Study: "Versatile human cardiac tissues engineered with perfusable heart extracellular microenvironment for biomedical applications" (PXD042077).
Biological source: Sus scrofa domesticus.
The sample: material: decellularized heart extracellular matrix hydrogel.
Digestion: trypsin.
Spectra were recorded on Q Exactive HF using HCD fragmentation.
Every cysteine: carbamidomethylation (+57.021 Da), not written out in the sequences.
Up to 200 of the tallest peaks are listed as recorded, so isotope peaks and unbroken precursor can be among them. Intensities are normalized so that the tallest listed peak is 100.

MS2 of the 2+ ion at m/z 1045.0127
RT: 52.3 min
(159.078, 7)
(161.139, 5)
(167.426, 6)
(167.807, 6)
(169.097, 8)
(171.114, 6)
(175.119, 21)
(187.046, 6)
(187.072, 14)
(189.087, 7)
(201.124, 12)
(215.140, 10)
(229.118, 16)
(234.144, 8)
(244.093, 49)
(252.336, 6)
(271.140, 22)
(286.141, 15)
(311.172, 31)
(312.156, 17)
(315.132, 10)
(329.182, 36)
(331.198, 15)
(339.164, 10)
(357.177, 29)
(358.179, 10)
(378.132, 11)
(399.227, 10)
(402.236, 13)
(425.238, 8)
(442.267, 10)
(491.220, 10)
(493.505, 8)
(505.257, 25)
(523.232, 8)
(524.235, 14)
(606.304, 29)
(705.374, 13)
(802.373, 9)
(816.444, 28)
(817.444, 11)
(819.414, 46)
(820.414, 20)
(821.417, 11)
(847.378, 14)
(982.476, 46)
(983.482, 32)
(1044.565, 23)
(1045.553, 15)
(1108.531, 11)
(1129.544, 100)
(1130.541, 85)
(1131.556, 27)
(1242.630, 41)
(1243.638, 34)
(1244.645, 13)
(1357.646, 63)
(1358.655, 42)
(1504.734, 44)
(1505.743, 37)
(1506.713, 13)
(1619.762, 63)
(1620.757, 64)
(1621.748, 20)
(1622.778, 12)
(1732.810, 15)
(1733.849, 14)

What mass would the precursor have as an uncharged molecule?
Taking the proton mass 1.00728 off the m/z and then multiplying by 2 gives 2088.011 Da.

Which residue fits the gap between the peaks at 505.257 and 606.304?
Peak-to-peak difference 101.047; matches threonine (T), residue mass 101.048.

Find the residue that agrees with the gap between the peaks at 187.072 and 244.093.
The spacing of 57.021 matches glycine (G), whose residue mass is 57.021.

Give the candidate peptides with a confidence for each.
AN(+0.98)GLLDFDIFYNVTGCLR (prob. 0.95)

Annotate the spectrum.
175.12 -> y1, 505.26 -> y4, 606.30 -> y5, 705.37 -> y6, 819.41 -> y7, 982.48 -> y8, 1129.54 -> y9, 1242.63 -> y10, 1357.65 -> y11, 1504.73 -> y12, 1619.76 -> y13, 187.07 -> b2, 244.09 -> b3, 357.18 -> b4, 847.38 -> b8, 339.16 -> b4-H2O, 159.08 -> a2, 329.18 -> a4, 171.11 -> int GL, 201.12 -> int VT, 229.12 -> int LD, 286.14 -> int N(+0.98)GL, 378.13 -> int DFD, 399.23 -> int N(+0.98)GLL, 358.18 -> b4 iso1, 820.41 -> y7 iso1, 821.42 -> y7 iso2, 983.48 -> y8 iso1, 1130.54 -> y9 iso1, 1243.64 -> y10 iso1, 1244.65 -> y10 iso2, 1358.66 -> y11 iso1, 1505.74 -> y12 iso1, 1620.76 -> y13 iso1, 1621.75 -> y13 iso2

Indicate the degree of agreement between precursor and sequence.
Since the calculated m/z is 1045.0066, the error works out to +5.8 ppm.

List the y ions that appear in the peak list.
y1, y4, y5, y6, y7, y8, y9, y10, y11, y12 and y13.

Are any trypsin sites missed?
No site was missed.